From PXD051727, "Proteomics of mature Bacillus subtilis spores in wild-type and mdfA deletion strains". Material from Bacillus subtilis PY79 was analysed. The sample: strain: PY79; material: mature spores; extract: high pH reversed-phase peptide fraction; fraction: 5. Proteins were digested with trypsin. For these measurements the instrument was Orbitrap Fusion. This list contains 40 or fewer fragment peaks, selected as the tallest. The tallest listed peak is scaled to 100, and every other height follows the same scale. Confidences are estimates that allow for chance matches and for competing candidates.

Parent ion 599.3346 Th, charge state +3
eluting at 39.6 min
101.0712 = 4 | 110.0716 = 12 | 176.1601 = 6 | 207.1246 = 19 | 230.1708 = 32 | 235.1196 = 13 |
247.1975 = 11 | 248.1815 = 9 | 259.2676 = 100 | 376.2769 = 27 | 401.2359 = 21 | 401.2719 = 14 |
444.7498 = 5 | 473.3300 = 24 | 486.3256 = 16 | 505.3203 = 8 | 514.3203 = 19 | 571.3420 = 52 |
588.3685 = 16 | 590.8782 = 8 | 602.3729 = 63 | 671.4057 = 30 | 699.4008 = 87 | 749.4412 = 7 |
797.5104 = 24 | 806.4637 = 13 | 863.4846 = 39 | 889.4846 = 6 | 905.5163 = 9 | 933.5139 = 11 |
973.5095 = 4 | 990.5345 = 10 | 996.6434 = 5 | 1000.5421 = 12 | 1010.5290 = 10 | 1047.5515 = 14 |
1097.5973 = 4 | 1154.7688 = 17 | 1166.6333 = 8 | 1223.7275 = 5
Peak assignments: 376.2769 -> y1; 505.3203 -> y2; 602.3729 -> y3; 749.4412 -> y4; 806.4637 -> y5; 863.4846 -> y6; 1000.5421 -> y7; 1097.5973 -> y8; 401.2359 -> b2; 514.3203 -> b3; 571.3420 -> b4; 699.4008 -> b5; 933.5139 -> b7; 990.5345 -> b8; 1047.5515 -> b9; 973.5095 -> b8-NH3; 486.3256 -> a3; 671.4057 -> a5; 905.5163 -> a7; 207.1246 -> int. PH-CO; 235.1196 -> int. PH; 101.0712 -> imm. Q; 110.0716 -> imm. H; 230.1708 -> whole tag
Plausible peptides:
- [TMT6plex]-GNIGQPHGGFPEK[TMT6plex] [99%]
PTMs: a TMT 6/10/11-plex tag on the N-terminus and a TMT 6/10/11-plex tag on K13 | Error: +2.1 ppm | Matched intensity: 66% | Order not fixed by the main ion series: G1-N2